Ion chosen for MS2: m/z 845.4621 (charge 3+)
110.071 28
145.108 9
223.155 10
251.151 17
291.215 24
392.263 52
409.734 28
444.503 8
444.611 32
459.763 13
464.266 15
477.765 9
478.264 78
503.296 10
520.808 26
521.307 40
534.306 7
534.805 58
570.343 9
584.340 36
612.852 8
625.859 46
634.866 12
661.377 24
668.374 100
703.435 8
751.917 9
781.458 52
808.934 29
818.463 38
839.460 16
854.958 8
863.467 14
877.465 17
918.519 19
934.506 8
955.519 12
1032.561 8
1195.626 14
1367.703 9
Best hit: [iTRAQ4plex]-TANK[iTRAQ4plex]DHLVTAYNHLFETK[iTRAQ4plex] (0.99)
Molecular formula: C106[13C]9H180N29[15N]3O32 | Calculated mass: 2533.3654 Da | Error: -0.4 ppm | Matched intensity: 85% | Protein: Peptidyl-prolyl cis-trans isomerase FKBP3 (FKBP3, Q00688) | Precursor neutral mass: 2533.364 Da | Residues the ladder does not order: T1-K4
Assigned peaks: y1 (291.22); y2 (392.26); y3 (521.31); y4 (668.37); y5 (781.46); y6 (918.52); y6++ (459.76); y7 (1032.56); y8 (1195.63); y10 (1367.70); b4 (703.44); b5 (818.46); b5++ (409.73); b6 (955.52); b6++ (478.26); b7++ (534.81); b8++ (584.34); b9++ (634.87); b11++ (751.92); b12++ (808.93); b13++ (877.47); y3-H2O (503.30); b9-H2O++ (625.86); b10-H2O++ (661.38); precursor-H2O+++ (839.46); internal-HL-CO (223.16); internal-HL (251.15); imm H (110.07); whole tag (145.11)

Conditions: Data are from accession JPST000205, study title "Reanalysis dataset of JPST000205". In terms of species, the sample is from Homo sapiens. Recorded for this sample: strain: HCT116; material: cells; health: colorectal cancer; itraq mix: metastatic clone (116, 117) vs non-metastatic parent clone (114, 115). Enzyme: trypsin. Analysis was carried out on LTQ Orbitrap Velos.